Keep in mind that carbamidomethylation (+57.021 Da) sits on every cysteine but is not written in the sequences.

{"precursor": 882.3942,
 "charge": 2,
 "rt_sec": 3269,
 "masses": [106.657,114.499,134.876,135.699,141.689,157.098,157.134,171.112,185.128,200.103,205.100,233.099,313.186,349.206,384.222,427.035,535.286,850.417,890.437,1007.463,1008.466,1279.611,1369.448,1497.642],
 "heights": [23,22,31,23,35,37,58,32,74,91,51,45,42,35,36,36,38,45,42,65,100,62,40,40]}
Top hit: TMMVNCHAHFWTTK
Probability: 90%
Other candidates: none
Elemental formula: C77H114N22O20S3
Monoisotopic mass: 1762.7742 Da
Precursor error: -0.2 ppm
From protein: Retinol dehydrogenase 10 (RDH10, Q8IZV5)
Location: 165-178
Observed mass: 1762.774 Da
Stretches of unproven order: T1-M2, M3-H7, A8-F10, T12-K14
Explained peaks: 205.100 -> a2+; 233.099 -> b2+; 349.206 -> y3+; 535.286 -> y4+; 890.437 -> y7+

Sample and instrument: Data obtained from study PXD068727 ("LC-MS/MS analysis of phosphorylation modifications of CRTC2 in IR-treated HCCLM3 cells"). Sample origin: Homo sapiens. Sample conditions: strain: HCCLM3; material: cells; treatment: ionizing irradiation; extract: CRTC2 pull-down, tryptic digest. Enzyme: trypsin. How were the spectra acquired? On Orbitrap Eclipse, using HCD.